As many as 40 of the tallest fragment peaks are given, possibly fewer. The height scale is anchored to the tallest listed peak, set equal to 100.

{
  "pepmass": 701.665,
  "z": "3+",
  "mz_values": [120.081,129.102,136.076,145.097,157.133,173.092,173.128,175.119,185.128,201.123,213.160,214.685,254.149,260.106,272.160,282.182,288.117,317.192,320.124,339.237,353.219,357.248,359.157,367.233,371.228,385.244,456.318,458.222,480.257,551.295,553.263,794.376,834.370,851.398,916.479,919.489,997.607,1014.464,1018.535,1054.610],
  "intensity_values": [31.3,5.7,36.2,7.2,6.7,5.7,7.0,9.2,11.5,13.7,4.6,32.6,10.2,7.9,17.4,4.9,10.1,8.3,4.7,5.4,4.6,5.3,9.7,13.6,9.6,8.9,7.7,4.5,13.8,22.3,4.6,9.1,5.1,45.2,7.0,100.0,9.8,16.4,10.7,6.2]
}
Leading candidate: TADAVGLAFGDAYGNEAYAAR
How sure: 0.99
Could also be: none found
Mods: none | Calculated mass: 2101.9705 Da | Explained intensity: 46% | Bond coverage: 11 of 20 | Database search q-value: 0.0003 | Precursor neutral mass: 2101.973 Da | Residues whose order the peaks leave open: T1-A2, G6-A12, N15-E16
Peaks accounted for: 120.081 = imm F, 136.076 = imm Y, 145.097 = a2, 157.133 = int. LA-CO, 173.092 = b2, 175.119 = y1, 185.128 = int. LA, 288.117 = b3, 317.192 = y3, 320.124 = int. FGD, 359.157 = b4, 458.222 = b5, 480.257 = y4, 551.295 = y5, 794.376 = y7, 834.370 = y8-NH3, 851.398 = y8, 1014.464 = y9

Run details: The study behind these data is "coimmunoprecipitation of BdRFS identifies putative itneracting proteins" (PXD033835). The sample originates from Brachypodium distachyon. Sample details: material: leaf; health: healthy; extract: co-immunoprecipitation eluate, in-gel trypsin digest. Proteolysis was carried out with trypsin. Note that the instrument was Q Exactive HF. Multiply charged fragments may be listed at their singly charged m/z, since the data were charge-deconvoluted.